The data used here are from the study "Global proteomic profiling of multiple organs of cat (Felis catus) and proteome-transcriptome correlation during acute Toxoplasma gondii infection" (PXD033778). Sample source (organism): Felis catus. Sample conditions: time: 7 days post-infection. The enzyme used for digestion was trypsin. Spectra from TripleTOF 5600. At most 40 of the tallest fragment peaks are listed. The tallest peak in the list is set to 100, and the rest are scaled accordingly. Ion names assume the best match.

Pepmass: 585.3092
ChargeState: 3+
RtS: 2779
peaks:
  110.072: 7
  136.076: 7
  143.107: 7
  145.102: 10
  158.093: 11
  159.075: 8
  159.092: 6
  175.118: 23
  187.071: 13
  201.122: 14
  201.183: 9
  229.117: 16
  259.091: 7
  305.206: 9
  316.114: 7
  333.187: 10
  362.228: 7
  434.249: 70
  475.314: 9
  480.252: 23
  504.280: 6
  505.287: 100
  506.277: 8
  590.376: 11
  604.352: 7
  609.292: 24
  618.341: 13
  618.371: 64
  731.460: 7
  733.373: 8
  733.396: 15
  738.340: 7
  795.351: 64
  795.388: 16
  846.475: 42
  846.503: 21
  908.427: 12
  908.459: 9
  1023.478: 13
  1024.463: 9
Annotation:
y1-17: 158.093
SA internal: 159.075
y1: 175.118
GE internal: 187.071
ID-28 internal: 201.122
ID internal: 229.117
EE internal: 259.091
GEE internal: 316.114
y3: 333.187
b1: 434.249
y4: 480.252
b2: 505.287
a3: 590.376
y5: 609.292
b3: 618.371
b4: 731.460
y6: 738.340
y7: 795.351
b5: 846.475
y8: 908.459
y9: 1023.478
Candidate: [+304.2054]-EALIDLGEEFSAR
How sure: almost certain
Competing matches: n/a
Mods: an iTRAQ 8-plex tag on the N-terminus
Molecular formula: C70[13C]7H124N19[15N]O26
Calculated mass: 1752.9201 Da
Precursor mass error: -8.2 ppm
Share of listed intensity explained: 75%
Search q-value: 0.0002
Measured neutral mass: 1752.906 Da